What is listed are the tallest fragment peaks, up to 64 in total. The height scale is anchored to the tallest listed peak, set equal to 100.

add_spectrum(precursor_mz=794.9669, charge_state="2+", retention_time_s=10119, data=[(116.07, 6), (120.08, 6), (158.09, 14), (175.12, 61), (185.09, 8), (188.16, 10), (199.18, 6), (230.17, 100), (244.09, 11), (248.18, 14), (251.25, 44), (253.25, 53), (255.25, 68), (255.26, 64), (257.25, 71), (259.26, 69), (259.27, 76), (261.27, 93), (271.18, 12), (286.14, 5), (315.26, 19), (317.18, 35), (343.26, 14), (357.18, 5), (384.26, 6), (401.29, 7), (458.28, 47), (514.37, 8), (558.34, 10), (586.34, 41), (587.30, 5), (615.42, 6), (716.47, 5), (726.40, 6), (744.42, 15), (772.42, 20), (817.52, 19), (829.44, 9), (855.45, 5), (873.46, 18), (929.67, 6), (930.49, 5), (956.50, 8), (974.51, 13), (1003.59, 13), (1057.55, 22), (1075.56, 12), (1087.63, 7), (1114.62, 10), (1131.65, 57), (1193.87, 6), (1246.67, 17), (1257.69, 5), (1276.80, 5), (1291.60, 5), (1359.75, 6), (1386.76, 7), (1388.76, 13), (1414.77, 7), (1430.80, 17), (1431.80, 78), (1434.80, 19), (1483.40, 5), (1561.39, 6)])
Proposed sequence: [+229.1629]-LDQWTTTILLR [very strong, 99%]
Theoretical neutral mass: 1587.9187 Da
Precursor mass error: +0.3 ppm
Share of listed intensity explained: 40%
Backbone bonds with an ion: 9 of 10
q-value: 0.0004
From protein: Alpha-soluble NSF attachment protein (MGAL_10B080454, A0A8B6BFS9)
Location: 130-140
Taxon: Mytilus galloprovincialis
Observed mass: 1587.919 Da
Stretches of unproven order: none
Ions assigned: 158.09 y1-NH3 | 175.12 y1 | 230.17 intact tag | 271.18 y2-NH3 | 315.26 a1 | 343.26 b1 | 384.26 y3-NH3 | 401.29 y3 | 458.28 b2 | 514.37 y4 | 558.34 a3 | 586.34 b3 | 615.42 y5 | 716.47 y6 | 744.42 a4 | 772.42 b4 | 817.52 y7 | 855.45 b5-H2O | 873.46 b5 | 956.50 b6-H2O | 974.51 b6 | 1003.59 y8 | 1057.55 b7-H2O | 1075.56 b7 | 1114.62 y9-NH3 | 1131.65 y9 | 1246.67 y10

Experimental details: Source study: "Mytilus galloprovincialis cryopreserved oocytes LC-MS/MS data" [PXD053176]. The sample was obtained from Mytilus galloprovincialis. The sample: material: oocytes; multiplexed conditions: seawater control, DMSO 1.5 M, ethylene glycol 1.5 M, each cryoprotectant with flash freezing or monitored slow freezing; fraction: 8. Enzyme used for proteolysis: trypsin. The peptides were measured on LTQ Orbitrap Elite.